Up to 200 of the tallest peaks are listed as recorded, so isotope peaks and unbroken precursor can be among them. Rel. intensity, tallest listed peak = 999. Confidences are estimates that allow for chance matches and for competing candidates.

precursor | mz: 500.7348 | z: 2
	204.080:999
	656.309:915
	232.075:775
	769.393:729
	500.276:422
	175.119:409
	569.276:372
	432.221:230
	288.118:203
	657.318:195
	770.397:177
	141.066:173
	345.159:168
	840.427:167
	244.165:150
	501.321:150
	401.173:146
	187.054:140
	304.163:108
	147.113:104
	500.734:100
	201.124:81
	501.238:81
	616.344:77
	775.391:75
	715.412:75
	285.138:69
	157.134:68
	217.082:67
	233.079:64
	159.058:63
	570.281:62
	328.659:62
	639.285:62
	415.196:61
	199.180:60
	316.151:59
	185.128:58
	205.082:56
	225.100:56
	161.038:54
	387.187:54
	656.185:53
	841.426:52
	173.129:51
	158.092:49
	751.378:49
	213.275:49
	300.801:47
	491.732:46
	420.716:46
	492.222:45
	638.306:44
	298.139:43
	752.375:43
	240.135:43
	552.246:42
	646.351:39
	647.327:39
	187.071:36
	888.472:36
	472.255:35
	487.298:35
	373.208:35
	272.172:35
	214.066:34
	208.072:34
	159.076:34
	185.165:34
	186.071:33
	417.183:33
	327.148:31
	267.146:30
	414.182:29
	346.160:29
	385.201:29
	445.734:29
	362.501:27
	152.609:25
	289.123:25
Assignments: 175.119 y1 +R, 304.163 y2 +E, 432.221 y3 +Q, 569.276 y4 +H, 656.309 y5 +S, 328.659 y5(2+), 769.393 y6 +L, 385.201 y6(2+), 840.427 y7 +A, 420.716 y7(2+), 232.075 b2 +C[+57.0215]A, 345.159 b3 +L, 158.092 y1-17, 415.196 y3-17, 552.246 y4-17, 638.306 y5-18, 639.285 y5-17, 751.378 y6-18, 214.066 b2-18, 327.148 b3-18, 414.182 b4-18, 204.080 a2, 491.732 p-18(2+), 492.222 p-17(2+), 500.734 p(2+), 157.134 internal AL-28, 173.129 internal LS-28, 185.128 internal AL, 201.124 internal LS, 225.100 internal SH, 205.082 a2+i, 233.079 b2+i, 346.160 b3+i, 501.238 p(2+)+i, 570.281 y4+i, 657.318 y5+i, 752.375 y6-18+i, 770.397 y6+i, 841.426 y7+i
Putative IDs:
* C[+57.0215]ALSHQER (prob. 99%)
Mods: carbamidomethylation on C1; Calculated monoisotopic mass: 999.4556 Da; Precursor mass error: -0.6 ppm; Intensity explained: 69%; Cleavages seen: 7 of 7; Observed mass: 999.455 Da; Residues whose order the peaks leave open: none

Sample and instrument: The sample analysed here came from Rattus norvegicus. The study asks how long-term dietary disulfiram changes the liver proteome in relation to its anti-obesity effects. Male Sprague-Dawley rats were fed standard diet alone or supplemented with a low or high dose of disulfiram for 12 weeks (8 per group). Livers were analysed by label-free proteomics. The protease here was trypsin. Acquisition details: instrument Q Exactive, fragmentation HCD.